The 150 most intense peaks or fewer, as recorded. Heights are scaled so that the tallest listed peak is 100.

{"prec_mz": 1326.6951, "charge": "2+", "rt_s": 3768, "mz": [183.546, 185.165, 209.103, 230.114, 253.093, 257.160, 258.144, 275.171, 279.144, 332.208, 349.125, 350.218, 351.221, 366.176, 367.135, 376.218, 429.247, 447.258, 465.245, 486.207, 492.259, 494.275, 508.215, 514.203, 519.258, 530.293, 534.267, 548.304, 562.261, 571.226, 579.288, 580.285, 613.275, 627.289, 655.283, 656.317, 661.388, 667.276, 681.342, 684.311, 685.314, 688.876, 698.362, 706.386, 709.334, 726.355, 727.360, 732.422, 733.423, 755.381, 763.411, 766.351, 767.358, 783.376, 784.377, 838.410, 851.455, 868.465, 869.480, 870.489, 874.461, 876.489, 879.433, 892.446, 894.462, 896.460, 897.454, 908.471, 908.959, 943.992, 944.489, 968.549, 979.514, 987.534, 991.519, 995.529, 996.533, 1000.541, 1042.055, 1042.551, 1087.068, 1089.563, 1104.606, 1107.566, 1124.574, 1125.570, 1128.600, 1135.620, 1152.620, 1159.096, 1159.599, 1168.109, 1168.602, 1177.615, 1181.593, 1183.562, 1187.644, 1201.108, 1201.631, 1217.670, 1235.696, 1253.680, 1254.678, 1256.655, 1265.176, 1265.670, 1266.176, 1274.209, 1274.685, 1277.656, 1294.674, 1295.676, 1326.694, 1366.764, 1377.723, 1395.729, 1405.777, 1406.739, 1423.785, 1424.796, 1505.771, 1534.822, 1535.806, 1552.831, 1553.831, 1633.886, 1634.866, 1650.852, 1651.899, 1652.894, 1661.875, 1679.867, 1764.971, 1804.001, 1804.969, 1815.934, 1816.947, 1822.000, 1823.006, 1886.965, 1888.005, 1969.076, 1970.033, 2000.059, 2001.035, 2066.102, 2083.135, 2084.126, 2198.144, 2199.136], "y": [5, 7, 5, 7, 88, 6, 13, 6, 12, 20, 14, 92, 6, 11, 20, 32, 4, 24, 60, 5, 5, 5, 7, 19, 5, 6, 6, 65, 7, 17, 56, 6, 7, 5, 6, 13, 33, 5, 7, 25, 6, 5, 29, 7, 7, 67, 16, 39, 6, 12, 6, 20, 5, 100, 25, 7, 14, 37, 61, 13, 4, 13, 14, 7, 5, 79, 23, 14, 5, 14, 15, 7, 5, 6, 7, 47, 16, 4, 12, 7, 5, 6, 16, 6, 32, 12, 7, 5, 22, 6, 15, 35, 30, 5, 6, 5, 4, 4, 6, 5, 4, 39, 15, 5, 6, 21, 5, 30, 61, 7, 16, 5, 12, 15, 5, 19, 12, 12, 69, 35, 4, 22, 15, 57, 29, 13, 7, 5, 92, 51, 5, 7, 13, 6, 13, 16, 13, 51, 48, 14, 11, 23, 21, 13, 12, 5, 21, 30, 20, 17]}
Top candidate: not identified
Precursor neutral mass: 2651.376 Da

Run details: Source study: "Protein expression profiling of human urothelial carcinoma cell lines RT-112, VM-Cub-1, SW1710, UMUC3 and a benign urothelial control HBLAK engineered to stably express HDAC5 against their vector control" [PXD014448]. Organism of origin: Homo sapiens. The sample: strain: VM-CUB-1; material: cultured cells; genotype: HDAC5 overexpression (lentiviral); health: urothelial carcinoma; medium: DMEM GlutaMAX with 10% fetal calf serum. The digesting enzyme was trypsin. How were the spectra acquired? On Q Exactive, using HCD.